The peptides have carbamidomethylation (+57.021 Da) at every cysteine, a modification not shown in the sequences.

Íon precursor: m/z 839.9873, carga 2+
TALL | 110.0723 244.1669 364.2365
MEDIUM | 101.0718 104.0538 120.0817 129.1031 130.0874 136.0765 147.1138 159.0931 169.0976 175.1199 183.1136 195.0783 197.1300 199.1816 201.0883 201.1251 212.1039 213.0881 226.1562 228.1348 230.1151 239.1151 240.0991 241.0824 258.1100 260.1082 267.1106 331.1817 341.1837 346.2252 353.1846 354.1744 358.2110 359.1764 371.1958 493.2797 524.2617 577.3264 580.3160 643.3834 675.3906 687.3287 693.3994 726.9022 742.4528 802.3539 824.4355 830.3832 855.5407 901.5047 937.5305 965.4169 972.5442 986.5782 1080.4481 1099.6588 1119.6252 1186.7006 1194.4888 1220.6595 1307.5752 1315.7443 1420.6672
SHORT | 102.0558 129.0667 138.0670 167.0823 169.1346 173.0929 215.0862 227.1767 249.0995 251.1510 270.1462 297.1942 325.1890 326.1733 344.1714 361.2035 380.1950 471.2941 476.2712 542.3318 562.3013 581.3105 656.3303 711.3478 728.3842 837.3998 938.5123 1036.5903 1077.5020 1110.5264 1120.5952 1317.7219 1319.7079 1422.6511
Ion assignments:
- 147.1138: y1 +K
- 244.1669: y2 +P
- 358.2110: y3 +N
- 471.2941: y4 +L
- 542.3318: y5 +A
- 643.3834: y6 +T
- 742.4528: y7 +V
- 855.5407: y8 +L
- 986.5782: y9 +M
- 1099.6588: y10 +L
- 1186.7006: y11 +S
- 1315.7443: y12 +E
- 726.9022: y13(2+) +H
- 227.1767: b2 +LL
- 364.2365: b3 +H
- 493.2797: b4 +E
- 580.3160: b5 +S
- 693.3994: b6 +L
- 824.4355: b7 +M
- 937.5305: b8 +L
- 1036.5903: b9 +V
- 129.1031: y1-H2O
- 130.0874: y1-NH3
- 226.1562: y2-H2O
- 341.1837: y3-NH3
- 346.2252: b3-H2O
- 562.3013: b5-H2O
- 675.3906: b6-H2O
- 1119.6252: b10-H2O
- 199.1816: a2
- 325.1890: int LNP
- 380.1950: int LHE
- 102.0558: E immonium
- 104.0538: M immonium
- 110.0723: H immonium
Sequence: LLHESLMLVTALNPK [0.99]
PTMs: none
Chemical formula: C76H131N19O21S
Calculated mass: 1677.9488 Da
Precursor mass error: +6.7 ppm
Bond coverage: 13 of 14
Residues the ladder does not order: none
Apparently also in the isolation window: QEILNDYDYYWR (2+), giving y1 175.1199, b2 258.1100, y2 361.2035, b3 371.1958, y3 524.2617, y4 687.3287, y5 802.3539, y6 965.4169, y7 1080.4481, y8 1194.4888, y9 1307.5752, y10 1420.6672

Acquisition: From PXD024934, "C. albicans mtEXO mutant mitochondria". The sample analysed here came from Candida albicans. The sample: material: isolated mitochondria; extract: FASP trypsin digest. For digestion, trypsin was used. Spectra from LTQ Orbitrap Elite, fragmentation method HCD.